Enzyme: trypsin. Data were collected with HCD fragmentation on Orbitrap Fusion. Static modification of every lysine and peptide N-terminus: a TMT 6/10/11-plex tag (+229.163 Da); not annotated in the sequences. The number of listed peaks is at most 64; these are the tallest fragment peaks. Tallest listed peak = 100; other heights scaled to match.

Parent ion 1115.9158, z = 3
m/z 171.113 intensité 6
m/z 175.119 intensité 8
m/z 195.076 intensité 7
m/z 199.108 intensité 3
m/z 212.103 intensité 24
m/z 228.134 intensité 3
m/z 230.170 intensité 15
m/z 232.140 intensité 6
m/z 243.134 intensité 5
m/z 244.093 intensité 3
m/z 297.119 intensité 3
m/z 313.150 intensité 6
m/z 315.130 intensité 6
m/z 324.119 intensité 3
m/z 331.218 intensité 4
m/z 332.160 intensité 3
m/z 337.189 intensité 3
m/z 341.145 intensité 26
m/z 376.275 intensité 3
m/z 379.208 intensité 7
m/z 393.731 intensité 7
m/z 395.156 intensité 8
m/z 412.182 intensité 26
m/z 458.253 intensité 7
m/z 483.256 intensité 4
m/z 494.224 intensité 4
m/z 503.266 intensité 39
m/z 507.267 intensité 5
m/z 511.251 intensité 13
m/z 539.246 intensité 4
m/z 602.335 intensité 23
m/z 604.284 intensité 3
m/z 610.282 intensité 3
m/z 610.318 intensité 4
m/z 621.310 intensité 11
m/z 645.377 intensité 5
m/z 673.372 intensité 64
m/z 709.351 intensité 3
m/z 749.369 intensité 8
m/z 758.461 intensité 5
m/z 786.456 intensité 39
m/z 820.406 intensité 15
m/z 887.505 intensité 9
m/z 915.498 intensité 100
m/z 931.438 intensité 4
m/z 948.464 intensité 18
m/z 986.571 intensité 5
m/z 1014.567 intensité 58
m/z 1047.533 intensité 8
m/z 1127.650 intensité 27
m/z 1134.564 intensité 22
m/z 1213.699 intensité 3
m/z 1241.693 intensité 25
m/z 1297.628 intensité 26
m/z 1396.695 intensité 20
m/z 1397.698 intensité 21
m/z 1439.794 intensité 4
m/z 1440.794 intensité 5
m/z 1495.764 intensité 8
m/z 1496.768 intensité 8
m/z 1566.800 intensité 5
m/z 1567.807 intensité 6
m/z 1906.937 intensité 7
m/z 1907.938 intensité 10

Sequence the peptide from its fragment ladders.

For the precursor at m/z 1115.9158 in charge state 3+, the neutral mass is 3344.726 Da.

With water plus a proton (19.018) as the starting point, the y ladder from the C-terminus reads:
y1 175.119: +156.101 = R
y2 232.140: +57.021 = G
y3 379.208: +147.068 = F
y4 507.267: +128.059 = Q
y5 621.310: +114.043 = N
y6 749.369: +128.059 = Q
y7 820.406: +71.037 = A
y8 948.464: +128.058 = Q
y9 1047.533: +99.069 = V
y10 1134.564: +87.031 = S
y11 1297.628: +163.064 = Y
y12 1396.695: +99.067 = V
y13 1495.764: +99.069 = V
y14 1566.800: +71.036 = A
y? 1906.937: +340.137 = a gap of unknown composition
Last y ion to whole peptide (MH+): 1438.80 = a gap of unknown composition

The b ladder begins at 1.007 (a proton) and is read from the N-terminus:
b1 331.218: +330.211 = T with the terminal +229.16
b3 503.266: +172.048 = perhaps D + G (order unknown)
b4 602.335: +99.069 = V
b5 673.372: +71.037 = A
b6 786.456: +113.084 = L/I
b7 915.498: +129.042 = E
b8 1014.567: +99.069 = V
b9 1127.650: +113.083 = L/I
b10 1241.693: +114.043 = N
b12 1439.794: +198.101 = perhaps P + T (order unknown)

Together the steps give T[gap 172.048]VALEVLN[gap 198.101][gap 340.137]AVVYSVQAQNQFGR, with each open stretch written as its mass. Leu and Ile weigh the same, so both are written L.

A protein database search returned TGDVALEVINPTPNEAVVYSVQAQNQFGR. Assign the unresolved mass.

172.048: GD, 172.048 by calculation
198.101: PT, 198.100 by calculation
340.137: PNE, 340.138 by calculation
Its calculated mass is 3344.720 Da, and the precursor gives 3344.726.

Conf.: secure
Peak identities: 171.113 (int VA), 175.119 (y1), 199.108 (int PT), 212.103 (int NP), 228.134 (int IN), 230.170 (whole tag), 232.140 (y2), 243.134 (int LE), 244.093 (int NE), 297.119 (int NEA-H2O), 313.150 (int NPT), 315.130 (int NEA), 331.218 (b1), 341.145 (int PNE), 379.208 (y3), 412.182 (int PNEA), 503.266 (b3), 507.267 (y4), 511.251 (int PNEAV), 539.246 (int PTPNE), 602.335 (b4), 604.284 (y5-NH3), 610.282 (int PTPNEA), 610.318 (int PNEAVV), 621.310 (y5), 645.377 (a5), 673.372 (b5), 749.369 (y6), 758.461 (a6), 786.456 (b6), 820.406 (y7), 887.505 (a7), 915.498 (b7), 931.438 (y8-NH3), 948.464 (y8), 986.571 (a8), 1014.567 (b8), 1047.533 (y9), 1127.650 (b9), 1134.564 (y10), 1213.699 (a10), 1241.693 (b10), 1297.628 (y11), 1396.695 (y12), 1397.698 (y12 iso1), 1439.794 (b12), 1440.794 (b12 iso1), 1495.764 (y13), 1496.768 (y13 iso1), 1566.800 (y14), 1567.807 (y14 iso1), 1906.937 (y17), 1907.938 (y17 iso1)